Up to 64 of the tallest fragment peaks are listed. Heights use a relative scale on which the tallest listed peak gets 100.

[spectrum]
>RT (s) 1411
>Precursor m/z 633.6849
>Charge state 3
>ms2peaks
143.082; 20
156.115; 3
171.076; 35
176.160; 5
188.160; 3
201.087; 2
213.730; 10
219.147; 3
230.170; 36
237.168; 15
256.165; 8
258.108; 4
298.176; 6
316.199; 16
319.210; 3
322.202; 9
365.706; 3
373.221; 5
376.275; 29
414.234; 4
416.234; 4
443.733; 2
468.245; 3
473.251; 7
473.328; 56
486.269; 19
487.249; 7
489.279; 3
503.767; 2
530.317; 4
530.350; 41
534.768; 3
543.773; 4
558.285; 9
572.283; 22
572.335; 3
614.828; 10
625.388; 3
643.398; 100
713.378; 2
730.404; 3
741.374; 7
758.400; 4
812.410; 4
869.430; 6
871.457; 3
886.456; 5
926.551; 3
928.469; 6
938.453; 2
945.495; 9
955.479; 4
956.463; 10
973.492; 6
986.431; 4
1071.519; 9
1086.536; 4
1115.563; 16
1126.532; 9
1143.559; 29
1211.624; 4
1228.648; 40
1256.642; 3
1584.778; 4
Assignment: [+229.1629]-GERGEAGSP[+15.9949]GIP[+15.9949]GPK[+229.1629] 0.90
PTMs: a TMT 6/10/11-plex tag on the N-terminus, oxidation on P9, oxidation on P12 and a TMT 6/10/11-plex tag on K15
Precursor error: +3.4 ppm
Explained intensity: 78%
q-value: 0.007
Fragment assignments:
m/z 643.398: y4
m/z 473.328: y2
m/z 530.350: y3
m/z 1228.648: a11
m/z 230.170: intact tag
m/z 171.076: int P[+15.9949]G
m/z 1143.559: b10
m/z 376.275: y1
m/z 572.283: b10++
m/z 143.082: int P[+15.9949]G-CO
m/z 1115.563: a10
m/z 237.168: y2++
m/z 956.463: b8-NH3
m/z 945.495: a8
m/z 1126.532: b10-NH3
m/z 322.202: y4++
m/z 741.374: b5-NH3
m/z 487.249: b8++
m/z 869.430: b7-NH3
m/z 973.492: b8
m/z 886.456: b7
m/z 758.400: b5
m/z 416.234: b2
m/z 543.773: b9++
m/z 955.479: b8-H2O
m/z 812.410: b6-NH3
m/z 1086.536: b9
m/z 258.108: int GEA
m/z 1256.642: b11
m/z 572.335: b3
m/z 926.551: y7
m/z 730.404: a5
m/z 534.768: b9-H2O++
m/z 625.388: y4-H2O
m/z 201.087: int EA
m/z 443.733: b7++

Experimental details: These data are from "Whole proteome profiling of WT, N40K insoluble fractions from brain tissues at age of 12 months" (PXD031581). The sample derives from Mus musculus. Experimental condition: run type: fraction series; material: hippocampus; time: 12 months of age; extract: RIPA-insoluble fraction (8 M urea, 2% SDS); tmt mix: wild type and N40K transgenic; fraction: 32. Digestion protease: trypsin. Data were collected with HCD fragmentation on Q Exactive HF.